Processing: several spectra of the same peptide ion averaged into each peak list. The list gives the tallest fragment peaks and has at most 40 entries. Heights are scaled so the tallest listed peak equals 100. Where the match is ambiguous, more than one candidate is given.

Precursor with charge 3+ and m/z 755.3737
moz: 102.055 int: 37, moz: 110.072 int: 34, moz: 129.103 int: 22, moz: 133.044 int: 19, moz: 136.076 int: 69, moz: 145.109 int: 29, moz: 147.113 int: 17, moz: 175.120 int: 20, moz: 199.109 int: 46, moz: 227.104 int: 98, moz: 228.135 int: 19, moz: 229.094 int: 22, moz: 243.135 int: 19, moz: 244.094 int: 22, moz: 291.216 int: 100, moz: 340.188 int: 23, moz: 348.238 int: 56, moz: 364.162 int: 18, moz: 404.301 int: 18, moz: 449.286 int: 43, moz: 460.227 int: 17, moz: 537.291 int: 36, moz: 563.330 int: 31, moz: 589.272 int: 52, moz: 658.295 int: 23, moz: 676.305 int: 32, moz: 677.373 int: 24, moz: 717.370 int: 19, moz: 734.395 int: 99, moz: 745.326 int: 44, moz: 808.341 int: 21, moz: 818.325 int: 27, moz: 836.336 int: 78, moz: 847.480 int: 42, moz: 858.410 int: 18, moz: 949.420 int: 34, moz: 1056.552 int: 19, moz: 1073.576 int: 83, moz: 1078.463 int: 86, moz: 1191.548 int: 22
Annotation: 291.22 -> y1 | 348.24 -> y2 | 449.29 -> y3 | 563.33 -> y4 | 677.37 -> y5 | 734.40 -> y6 | 847.48 -> y7 | 1073.58 -> y9 | 537.29 -> y9^2 | 460.23 -> b3 | 589.27 -> b4 | 676.31 -> b5 | 836.34 -> b6 | 949.42 -> b7 | 1078.46 -> b8 | 1191.55 -> b9 | 717.37 -> y6-17 | 1056.55 -> y9-17 | 658.30 -> b5-18 | 818.33 -> b6-18 | 808.34 -> a6 | 199.11 -> int(PE-28) | 227.10 -> int(PE) | 229.09 -> int(NN) | 243.14 -> int(IE) | 340.19 -> int(ELP) | 102.06 -> imm. E | 133.04 -> imm. C(cam) | 145.11 -> cleaved tag
Candidate sequences:
1. (+144.10)-NNSESC(+57.02)IELPEIGNNTGK(+144.10) (high)
PTMs: an iTRAQ 4-plex tag on the N-terminus, carbamidomethylation on C6 and an iTRAQ 4-plex tag on K18 | Formula: C87[13C]6H154N26[15N]2O35S | Calculated mass: 2263.0994 Da | Bond coverage: 14 of 17 | Order taken from the database: N1-S3, P10-E11

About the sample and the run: Sample from Plasmodium falciparum. The fragmentation method was HCD.